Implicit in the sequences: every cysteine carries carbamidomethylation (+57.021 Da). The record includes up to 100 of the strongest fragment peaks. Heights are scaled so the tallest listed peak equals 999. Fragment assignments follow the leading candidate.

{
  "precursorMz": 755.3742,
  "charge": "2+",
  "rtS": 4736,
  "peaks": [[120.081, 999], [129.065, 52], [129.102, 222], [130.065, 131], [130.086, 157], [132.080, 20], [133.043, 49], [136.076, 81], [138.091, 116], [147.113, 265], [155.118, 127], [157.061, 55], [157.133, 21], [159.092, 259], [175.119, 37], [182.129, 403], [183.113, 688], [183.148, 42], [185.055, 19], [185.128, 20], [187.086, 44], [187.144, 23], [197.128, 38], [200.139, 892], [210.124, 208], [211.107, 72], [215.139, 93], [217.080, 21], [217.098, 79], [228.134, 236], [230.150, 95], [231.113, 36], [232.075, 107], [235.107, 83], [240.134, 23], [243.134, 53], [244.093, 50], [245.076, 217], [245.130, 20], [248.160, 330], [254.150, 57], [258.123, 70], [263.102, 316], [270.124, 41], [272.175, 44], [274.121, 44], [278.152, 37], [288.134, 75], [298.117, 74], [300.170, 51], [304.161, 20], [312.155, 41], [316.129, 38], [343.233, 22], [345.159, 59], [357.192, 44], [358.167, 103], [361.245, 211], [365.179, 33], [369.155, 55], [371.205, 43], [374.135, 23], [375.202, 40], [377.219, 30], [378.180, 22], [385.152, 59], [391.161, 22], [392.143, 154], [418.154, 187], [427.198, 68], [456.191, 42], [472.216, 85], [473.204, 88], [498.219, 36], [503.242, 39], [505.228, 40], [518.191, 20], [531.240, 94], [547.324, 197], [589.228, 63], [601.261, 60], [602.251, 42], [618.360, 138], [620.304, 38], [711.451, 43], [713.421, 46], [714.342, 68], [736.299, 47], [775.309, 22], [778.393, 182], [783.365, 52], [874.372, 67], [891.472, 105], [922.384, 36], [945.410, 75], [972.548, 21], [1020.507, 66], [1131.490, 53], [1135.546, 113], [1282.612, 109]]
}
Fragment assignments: imm. F at 120.081; a2 at 200.139; y2 at 248.160; FD internal at 263.102; y1 at 147.113; imm. W at 159.092; b2 at 228.134; y1-H2O at 129.102; DE internal at 245.076; y3 at 361.245; b2-H2O at 210.124; y4 at 547.324; CAW internal at 418.154; y6 at 778.393; y1-NH3 at 130.086; FDE internal at 392.143; y5 at 618.360; y9 at 1135.546; y10 at 1282.612; CA internal at 232.075; y7 at 891.472; y2-H2O at 230.150; LCAW internal at 531.240; LT internal at 215.139; b4-NH3 at 473.204; b4-H2O at 472.216; FD-CO internal at 235.107; b8-H2O at 945.410; b2-NH3 at 211.107; AW internal at 258.123; b6-H2O at 714.342; b7-H2O at 874.372; y8 at 1020.507; b5-H2O at 601.261; LCA internal at 345.159; EL internal at 243.134; b9-H2O at 1131.490; WL internal at 300.170; imm. C(cam) at 133.043; b3-H2O at 357.192; LC internal at 274.121; WL-CO internal at 272.175; AWL internal at 371.205; b5-NH3 at 602.251; FDEL internal at 505.228; b3 at 375.202; LT-H2O internal at 197.128; LT-CO internal at 187.144; FDE-H2O internal at 374.135; y3-H2O at 343.233; DE-CO internal at 217.080; DELC internal at 518.191
Leading candidate: QVFDELCAWLTK
Match probability: 0.99
Next best: none
Molecular formula: C69H104N16O20S; Calculated monoisotopic mass: 1508.7334 Da; Precursor error: +0.3 ppm; Cleavages seen: 10 of 11; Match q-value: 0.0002; From protein: Glutamyl-tRNA(Gln) amidotransferase subunit A (gatA, Q73Q68); Protein positions: 285-296; Organism: Treponema denticola; Observed mass: 1508.734 Da; Stretches of unproven order: Q1-V2

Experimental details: The sample was sourced from Treponema denticola ATCC 35405. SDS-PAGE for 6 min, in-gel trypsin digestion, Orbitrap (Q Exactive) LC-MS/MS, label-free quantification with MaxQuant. The proteins had been digested by trypsin. Data acquired on Q Exactive.